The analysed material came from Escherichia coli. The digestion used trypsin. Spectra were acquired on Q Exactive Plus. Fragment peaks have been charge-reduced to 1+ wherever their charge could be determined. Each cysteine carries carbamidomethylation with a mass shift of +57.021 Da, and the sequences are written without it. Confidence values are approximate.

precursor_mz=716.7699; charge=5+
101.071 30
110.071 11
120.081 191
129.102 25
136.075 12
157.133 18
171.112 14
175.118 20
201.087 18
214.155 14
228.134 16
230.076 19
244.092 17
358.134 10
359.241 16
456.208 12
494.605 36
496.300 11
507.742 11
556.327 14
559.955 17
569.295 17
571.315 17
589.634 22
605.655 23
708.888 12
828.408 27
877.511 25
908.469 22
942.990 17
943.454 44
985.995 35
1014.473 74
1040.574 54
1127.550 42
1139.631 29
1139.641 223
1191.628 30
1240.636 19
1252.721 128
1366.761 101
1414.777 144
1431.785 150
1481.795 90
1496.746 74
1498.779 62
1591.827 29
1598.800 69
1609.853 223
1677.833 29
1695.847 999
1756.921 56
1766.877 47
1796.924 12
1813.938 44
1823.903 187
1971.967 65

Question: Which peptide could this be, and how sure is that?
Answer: LAKEREELAVINDQFGAPTGAELLADCTAHAIR [0.99]

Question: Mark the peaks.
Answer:
mz,ion
101.071,imm(Q)
110.071,imm(H)
120.081,imm(F)
157.133,a2
171.112,internal AV
175.118,y1
201.087,internal AE
228.134,internal IN
230.076,internal ND
244.092,internal DQ
358.134,internal NDQ
359.241,y3
456.208,internal PTGAE
494.605,b13³⁺
496.300,y4
507.742,y9²⁺
569.295,internal PTGAEL
589.634,y17³⁺
828.408,y7
942.990,b17²⁺
943.454,y8
985.995,y19²⁺
1014.473,y9
1040.574,b9
1127.550,y10
1139.641,b10
1240.636,y11
1252.721,b11
1366.761,b12
1481.795,b13
1591.827,b14-H2O
1598.800,y15
1609.853,b14
1677.833,y16-H2O
1695.847,y16
1756.921,b15
1766.877,y17
1796.924,b16-NH3
1813.938,b16
1823.903,y18

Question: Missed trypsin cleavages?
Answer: Yes, 2: after K3 and R5.